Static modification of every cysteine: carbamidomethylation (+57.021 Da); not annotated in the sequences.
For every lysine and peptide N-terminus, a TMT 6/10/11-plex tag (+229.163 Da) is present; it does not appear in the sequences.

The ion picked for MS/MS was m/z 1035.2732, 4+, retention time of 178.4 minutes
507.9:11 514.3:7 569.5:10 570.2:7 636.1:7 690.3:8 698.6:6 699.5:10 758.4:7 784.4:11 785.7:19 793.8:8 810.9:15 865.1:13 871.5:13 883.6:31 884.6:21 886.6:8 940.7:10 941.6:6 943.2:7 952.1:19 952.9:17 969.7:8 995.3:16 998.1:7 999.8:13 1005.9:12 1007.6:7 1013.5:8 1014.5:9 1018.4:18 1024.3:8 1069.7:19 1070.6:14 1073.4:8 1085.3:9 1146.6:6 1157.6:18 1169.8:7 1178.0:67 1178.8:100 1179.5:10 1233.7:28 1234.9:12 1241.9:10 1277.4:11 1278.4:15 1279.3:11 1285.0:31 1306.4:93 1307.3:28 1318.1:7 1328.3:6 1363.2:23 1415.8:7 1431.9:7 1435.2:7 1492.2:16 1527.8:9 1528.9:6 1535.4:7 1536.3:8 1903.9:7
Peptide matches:
1. LLLEGQGESGGGSLGAQPLLQPSHYGQSGISMSHMDLR with an M+1 precursor: low, 45%
2. LLLEGQ[+0.9840]GESGGGSLGAQPLLQPSHYGQSGISMSHMDLR: very low, 15%
3. LLLEGQGESGGGSLGAQPLLQPSHYGQ[+0.9840]SGISMSHMDLR: very low, 15%
4. LLLEGQGESGGGSLGAQ[+0.9840]PLLQPSHYGQSGISMSHMDLR: very low, 5%
Measured neutral mass: 4137.064 Da (M+1 peak)
Annotation, assuming the first:
507.9 11 ?
514.3 7 ?
569.5 10 b3
570.2 7 ?
636.1 7 b11^2+
690.3 8 ?
698.6 6 b4
699.5 10 ?
758.4 7 y6
784.4 11 ?
785.7 19 y21^3+
793.8 8 ?
810.9 15 ?
865.1 13 ?
871.5 13 y7-H2O
883.6 31 b6
884.6 21 b6 13C
886.6 8 ?
940.7 10 b7
941.6 6 b7 13C
943.2 7 ?
952.1 19 y17^2+
952.9 17 ?
969.7 8 ?
995.3 16 ?
998.1 7 ?
999.8 13 ?
1005.9 12 ?
1007.6 7 ?
1013.5 8 ?
1014.5 9 ?
1018.4 18 ?
1024.3 8 ?
1069.7 19 b8
1070.6 14 b8 13C
1073.4 8 ?
1085.3 9 ?
1146.6 6 y10
1157.6 18 b22-H2O^2+
1169.8 7 ?
1178.0 67 y21^2+
1178.8 100 ?
1179.5 10 ?
1233.7 28 y11
1234.9 12 ?
1241.9 10 y22^2+
1277.4 11 y23^2+
1278.4 15 ?
1279.3 11 ?
1285.0 31 ?
1306.4 93 ?
1307.3 28 ?
1318.1 7 ?
1328.3 6 ?
1363.2 23 ?
1415.8 7 ?
1431.9 7 ?
1435.2 7 ?
1492.2 16 ?
1527.8 9 b14
1528.9 6 b14 13C
1535.4 7 ?
1536.3 8 ?
1903.9 7 ?

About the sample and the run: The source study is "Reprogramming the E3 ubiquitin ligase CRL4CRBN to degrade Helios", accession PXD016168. Material from Homo sapiens was analysed. Sample conditions: run type: fraction series; strain: Jurkat; material: cells; health: T-cell acute lymphoblastic leukemia cell line; time: 4 hours; tmt channels: vehicle (DMSO) x3, ALV1 1 µM, ALV2 1 µM; fraction: 21. Peptides were generated by digestion with trypsin. Tandem mass spectra were obtained on Orbitrap Fusion Lumos by means of CID fragmentation. Low-resolution MS/MS; allow 0.5 m/z on fragment masses.